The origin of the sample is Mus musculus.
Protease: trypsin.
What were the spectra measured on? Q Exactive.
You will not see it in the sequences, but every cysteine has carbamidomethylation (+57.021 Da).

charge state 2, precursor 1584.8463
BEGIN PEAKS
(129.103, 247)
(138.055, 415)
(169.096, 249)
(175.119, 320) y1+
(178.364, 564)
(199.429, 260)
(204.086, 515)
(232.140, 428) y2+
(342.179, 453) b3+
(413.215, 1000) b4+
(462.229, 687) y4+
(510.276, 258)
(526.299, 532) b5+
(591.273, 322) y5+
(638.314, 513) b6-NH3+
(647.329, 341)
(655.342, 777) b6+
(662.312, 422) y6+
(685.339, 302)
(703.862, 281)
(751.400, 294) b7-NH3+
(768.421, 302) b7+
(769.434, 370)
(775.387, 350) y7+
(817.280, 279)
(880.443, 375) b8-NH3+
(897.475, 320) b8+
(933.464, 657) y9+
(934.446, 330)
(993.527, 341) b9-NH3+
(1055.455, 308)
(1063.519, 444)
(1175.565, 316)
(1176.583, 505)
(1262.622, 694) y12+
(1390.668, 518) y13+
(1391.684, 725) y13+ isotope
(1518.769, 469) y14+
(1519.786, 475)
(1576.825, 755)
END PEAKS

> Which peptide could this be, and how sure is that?
* NVQALEIELQSQLALKQSLEASLAETEGR 99%

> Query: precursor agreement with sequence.
Calculated m/z 1584.8410 implies an error of +3.4 ppm.

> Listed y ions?
y1, y2, y4, y5, y6, y7, y9, y12, y13 and y14.

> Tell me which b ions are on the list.
b3, b4, b5, b6, b7 and b8.

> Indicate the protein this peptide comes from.
Keratin, type I cytoskeletal 10 (KRT10, P13645, Homo sapiens), residues 371 to 399.